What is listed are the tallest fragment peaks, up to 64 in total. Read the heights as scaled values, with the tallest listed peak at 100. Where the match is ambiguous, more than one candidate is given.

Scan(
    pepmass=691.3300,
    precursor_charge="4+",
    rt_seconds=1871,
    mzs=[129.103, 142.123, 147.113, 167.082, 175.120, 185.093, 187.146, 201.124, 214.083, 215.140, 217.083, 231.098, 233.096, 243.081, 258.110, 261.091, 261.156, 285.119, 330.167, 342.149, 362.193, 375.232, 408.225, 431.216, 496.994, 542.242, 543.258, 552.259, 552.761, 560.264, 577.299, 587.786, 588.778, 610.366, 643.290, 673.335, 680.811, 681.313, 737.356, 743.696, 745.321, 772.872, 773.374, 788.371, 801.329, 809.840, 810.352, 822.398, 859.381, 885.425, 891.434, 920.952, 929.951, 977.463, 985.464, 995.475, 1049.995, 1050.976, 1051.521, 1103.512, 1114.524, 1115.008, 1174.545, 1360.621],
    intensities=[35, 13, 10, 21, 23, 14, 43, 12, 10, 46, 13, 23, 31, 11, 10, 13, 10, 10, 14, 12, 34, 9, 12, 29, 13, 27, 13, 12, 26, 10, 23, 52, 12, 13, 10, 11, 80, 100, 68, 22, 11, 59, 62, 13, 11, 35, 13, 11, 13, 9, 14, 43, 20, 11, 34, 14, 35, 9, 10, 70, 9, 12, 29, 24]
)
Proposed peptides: {"LTGSSAQEEASGVALGEAPDHSYESLR as its M+1 isotope": 0.90}
Modified residues: none
Molecular formula: C115H181N33O46
Calculated monoisotopic mass: 2760.2838 Da
Explained intensity: 63%
Backbone bonds with an ion: 11 of 26
Protein: Delta(3,5)-Delta(2,4)-dienoyl-CoA isomerase, mitochondrial (ECH1, Q13011)
Species: Homo sapiens
Precursor neutral mass: 2761.291 Da (M+1 peak)
Residues whose order the peaks leave open: L1-T2, G3-E9, A10-G12, G16-E17, P19-D20, H21-E24, S25-L26
Fragment assignments:
175.120: y1
375.232: y3
891.434: y7
1103.512: y9
552.259: y9^2+
1174.545: y10
587.786: y10^2+
1360.621: y12
680.811: y12^2+
737.356: y13^2+
772.872: y14^2+
822.398: y15^2+
929.951: y18^2+
215.140: b2
543.258: y9-H2O^2+
643.290: y11-H2O^2+
885.425: y17-H2O^2+
920.952: y18-H2O^2+
985.464: y19-H2O^2+
1049.995: y20-H2O^2+
1114.524: y21-NH3^2+
995.475: b21-H2O^2+
187.146: a2
201.124: internal SL
217.083: internal ES
258.110: internal QE
330.167: internal ESL
552.761: y9^2+ iso1
681.313: y12^2+ iso1
773.374: y14^2+ iso1

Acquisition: The sample material stems from Homo sapiens. The proteins underwent trypsin digestion. Dissociation method: HCD.